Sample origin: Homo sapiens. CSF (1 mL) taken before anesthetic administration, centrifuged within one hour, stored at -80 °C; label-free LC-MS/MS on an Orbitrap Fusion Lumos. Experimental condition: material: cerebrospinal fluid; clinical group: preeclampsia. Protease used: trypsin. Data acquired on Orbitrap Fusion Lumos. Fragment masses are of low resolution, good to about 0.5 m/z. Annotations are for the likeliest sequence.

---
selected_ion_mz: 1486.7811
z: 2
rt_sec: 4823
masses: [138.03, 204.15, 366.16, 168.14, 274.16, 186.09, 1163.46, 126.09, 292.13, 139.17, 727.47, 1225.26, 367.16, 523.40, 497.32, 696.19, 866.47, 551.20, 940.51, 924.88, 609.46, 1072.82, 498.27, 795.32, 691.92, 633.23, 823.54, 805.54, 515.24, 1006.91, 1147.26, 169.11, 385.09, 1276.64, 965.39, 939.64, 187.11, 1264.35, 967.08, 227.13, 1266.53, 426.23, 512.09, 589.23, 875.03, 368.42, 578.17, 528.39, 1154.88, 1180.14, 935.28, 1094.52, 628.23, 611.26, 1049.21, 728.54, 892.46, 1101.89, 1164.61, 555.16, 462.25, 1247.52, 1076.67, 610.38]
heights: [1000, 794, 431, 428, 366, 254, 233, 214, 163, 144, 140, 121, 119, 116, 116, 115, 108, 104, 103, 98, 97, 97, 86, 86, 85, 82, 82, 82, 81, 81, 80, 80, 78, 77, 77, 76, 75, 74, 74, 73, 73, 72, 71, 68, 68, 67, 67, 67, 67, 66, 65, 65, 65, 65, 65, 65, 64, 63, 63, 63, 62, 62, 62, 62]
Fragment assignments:
204.15 → y2 +GK
633.23 → y6
805.54 → y8 +TA
965.39 → y9 +C[Carbamidomethyl]
1094.52 → y10 +E
967.08 → y18^2
628.23 → b6
727.47 → b7 +V
939.64 → b9 +LV
186.09 → y2-H2O
528.39 → y5-H2O
497.32 → b5-NH3
611.26 → b6-NH3
823.54 → b8-NH3
728.54 → b7 M+1
Putative IDs: {"VLSTLNVLVTPELLETGVEC[Carbamidomethyl]TASNDLGK": 0.85, "something else": 0.15}
PTMs: carbamidomethylation on C20
Chemical formula: C128H218N32O46S
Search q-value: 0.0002
Source protein: Cell surface glycoprotein MUC18 (MCAM, P43121)
Organism: Homo sapiens
Neutral mass: 2971.548 Da
Order not fixed by the main ion series: V1-N6, L8-V9, P11-V18, T21-A22, S23-L26, G27-K28